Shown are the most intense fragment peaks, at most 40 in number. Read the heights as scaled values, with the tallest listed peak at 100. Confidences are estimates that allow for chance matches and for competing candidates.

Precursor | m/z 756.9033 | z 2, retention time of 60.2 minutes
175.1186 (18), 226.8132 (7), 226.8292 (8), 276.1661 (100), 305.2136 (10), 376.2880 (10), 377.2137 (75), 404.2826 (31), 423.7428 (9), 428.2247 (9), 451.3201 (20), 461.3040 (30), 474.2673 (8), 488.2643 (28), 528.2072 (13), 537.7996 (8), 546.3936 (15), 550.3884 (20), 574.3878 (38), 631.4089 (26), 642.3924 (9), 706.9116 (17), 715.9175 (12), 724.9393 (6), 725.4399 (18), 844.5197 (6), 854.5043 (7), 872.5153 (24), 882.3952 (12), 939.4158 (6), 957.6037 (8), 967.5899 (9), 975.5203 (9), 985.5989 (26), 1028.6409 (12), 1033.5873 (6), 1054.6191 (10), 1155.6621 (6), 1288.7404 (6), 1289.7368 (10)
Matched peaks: 175.1186 is y(1); 276.1661 is y(2); 305.2136 is whole tag; 376.2880 is a(1); 377.2137 is y(3); 404.2826 is b(1); 461.3040 is b(2); 528.2072 is y(4); 546.3936 is a(3); 574.3878 is b(3); 631.4089 is b(4); 844.5197 is a(7); 854.5043 is b(7)-H2O; 872.5153 is b(7); 882.3952 is y(8); 939.4158 is y(9); 957.6037 is a(8); 967.5899 is b(8)-H2O; 985.5989 is b(8)
First choice: [+304.2071]-VGIGPGSIC[+47.9847]TTR (0.90)
Mods: a TMTpro tag on the N-terminus and trioxidation on C9 | Elemental formula: C56[13C]7H110N16[15N]2O22S | Mass error: -1.2 ppm | Intensity explained: 66% | Backbone bonds with an ion: 9 of 11 | Observed mass: 1511.792 Da | Residues the ladder does not order: P5-S7

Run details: Peptides were produced with trypsin as the protease. Which instrument? Orbitrap Fusion Lumos.